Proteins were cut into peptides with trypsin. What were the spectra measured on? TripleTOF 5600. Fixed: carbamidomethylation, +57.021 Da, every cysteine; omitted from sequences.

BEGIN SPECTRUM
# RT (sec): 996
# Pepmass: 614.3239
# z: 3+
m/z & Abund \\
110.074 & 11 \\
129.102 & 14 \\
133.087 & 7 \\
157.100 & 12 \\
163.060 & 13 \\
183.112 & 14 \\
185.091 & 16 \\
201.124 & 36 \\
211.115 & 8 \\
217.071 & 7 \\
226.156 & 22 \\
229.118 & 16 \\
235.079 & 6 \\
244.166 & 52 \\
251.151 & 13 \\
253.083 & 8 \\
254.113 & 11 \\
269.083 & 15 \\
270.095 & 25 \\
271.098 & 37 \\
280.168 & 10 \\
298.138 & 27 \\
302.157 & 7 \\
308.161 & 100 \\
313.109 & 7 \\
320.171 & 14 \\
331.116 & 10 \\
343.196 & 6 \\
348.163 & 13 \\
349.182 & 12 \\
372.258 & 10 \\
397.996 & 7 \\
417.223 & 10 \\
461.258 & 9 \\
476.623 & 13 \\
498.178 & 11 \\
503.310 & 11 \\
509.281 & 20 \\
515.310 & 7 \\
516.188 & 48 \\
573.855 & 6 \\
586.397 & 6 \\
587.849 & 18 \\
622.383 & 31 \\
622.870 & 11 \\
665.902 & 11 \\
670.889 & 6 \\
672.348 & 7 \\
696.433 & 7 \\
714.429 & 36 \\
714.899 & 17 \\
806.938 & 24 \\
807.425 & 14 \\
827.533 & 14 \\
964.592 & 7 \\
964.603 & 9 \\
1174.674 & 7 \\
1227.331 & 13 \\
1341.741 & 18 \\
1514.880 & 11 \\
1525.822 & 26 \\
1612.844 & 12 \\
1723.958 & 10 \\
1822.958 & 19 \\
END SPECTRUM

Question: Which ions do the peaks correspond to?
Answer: 110.074 Imm-H, 129.102 y1-18, 201.124 a2, 226.156 y2-18, 229.118 b2, 244.166 y2, 298.138 b3-18, 343.196 int IQT, 372.258 y3, 573.855 y10-98^2, 586.397 y5, 622.383 y11-98^2, 665.902 y12-98^2, 696.433 y6-18, 714.429 y13-98^2, 806.938 y14^2, 827.533 y7, 964.592 y8, 1341.741 y11, 1514.880 y14-98, 1525.822 y13, 1612.844 y14

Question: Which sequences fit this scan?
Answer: EVSPSPS(+79.97)LHIQTIKPK
Assignment confidence: almost certain, 98%

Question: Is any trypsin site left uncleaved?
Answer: No, none.

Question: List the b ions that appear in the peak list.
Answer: b2.